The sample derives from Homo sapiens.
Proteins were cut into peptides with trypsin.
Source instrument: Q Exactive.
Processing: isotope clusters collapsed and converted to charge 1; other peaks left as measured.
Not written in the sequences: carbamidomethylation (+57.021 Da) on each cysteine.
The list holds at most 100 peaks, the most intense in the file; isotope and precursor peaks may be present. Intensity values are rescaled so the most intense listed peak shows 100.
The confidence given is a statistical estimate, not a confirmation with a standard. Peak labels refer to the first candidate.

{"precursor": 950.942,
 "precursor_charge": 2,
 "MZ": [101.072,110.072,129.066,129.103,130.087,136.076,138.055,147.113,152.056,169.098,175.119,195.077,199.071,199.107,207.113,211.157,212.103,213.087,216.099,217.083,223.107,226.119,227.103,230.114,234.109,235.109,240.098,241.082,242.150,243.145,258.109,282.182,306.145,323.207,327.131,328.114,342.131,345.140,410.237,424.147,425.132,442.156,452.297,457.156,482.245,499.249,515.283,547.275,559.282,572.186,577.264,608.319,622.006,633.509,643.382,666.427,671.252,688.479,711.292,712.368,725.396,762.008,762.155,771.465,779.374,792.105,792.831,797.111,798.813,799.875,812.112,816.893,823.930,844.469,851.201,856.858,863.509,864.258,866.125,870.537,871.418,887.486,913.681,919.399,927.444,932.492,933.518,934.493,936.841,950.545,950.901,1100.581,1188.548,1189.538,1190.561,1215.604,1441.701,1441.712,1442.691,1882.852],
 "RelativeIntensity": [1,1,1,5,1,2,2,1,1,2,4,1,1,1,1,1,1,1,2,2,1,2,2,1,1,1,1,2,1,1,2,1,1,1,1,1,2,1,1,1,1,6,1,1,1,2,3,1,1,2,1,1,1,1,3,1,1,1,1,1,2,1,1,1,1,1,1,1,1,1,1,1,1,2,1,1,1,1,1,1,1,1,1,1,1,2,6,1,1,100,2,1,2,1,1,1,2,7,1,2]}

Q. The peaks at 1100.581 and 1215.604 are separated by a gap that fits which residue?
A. A gap of 115.023 fits aspartate (D), residue mass 115.027.

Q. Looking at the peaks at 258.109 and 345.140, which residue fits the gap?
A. Here the gap is 87.031, a match for serine (S) with its residue mass of 87.032.

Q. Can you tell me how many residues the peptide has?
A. Length: 17 residues.

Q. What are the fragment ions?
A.
- y2, 234.109
- y5, 515.283
- y6, 643.382
- y7, 771.465
- y8, 870.537
- y10, 1100.581
- y11, 1215.604
- y11²⁺, 608.319
- y13, 1441.712
- b2, 258.109
- b3, 345.140
- y2-H2O, 216.099
- y2-NH3, 217.083
- y13-H2O²⁺, 712.368
- b2-H2O, 240.098
- b2-NH3, 241.082
- b3-H2O, 327.131
- b3-NH3, 328.114
- b4-H2O, 442.156
- a1, 101.072
- a2, 230.114
- int PAL, 282.182
- int DPE, 342.131
- int PALQ, 410.237
- int DPED, 457.156
- int PEDDD, 572.186
- int PEDDDV, 671.252

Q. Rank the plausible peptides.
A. QESDPEDDDVKKPALQS, near certain, 99%

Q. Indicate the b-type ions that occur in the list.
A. b2 and b3.

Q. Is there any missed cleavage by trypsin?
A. Yes, 1; the enzyme did not cut after K11.

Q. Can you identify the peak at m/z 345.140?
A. What appears at m/z 345.140 is b3, namely the first 3 residues (QES), charge 1+.

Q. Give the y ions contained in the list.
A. y2, y5, y6, y7, y8, y10, y11 and y13.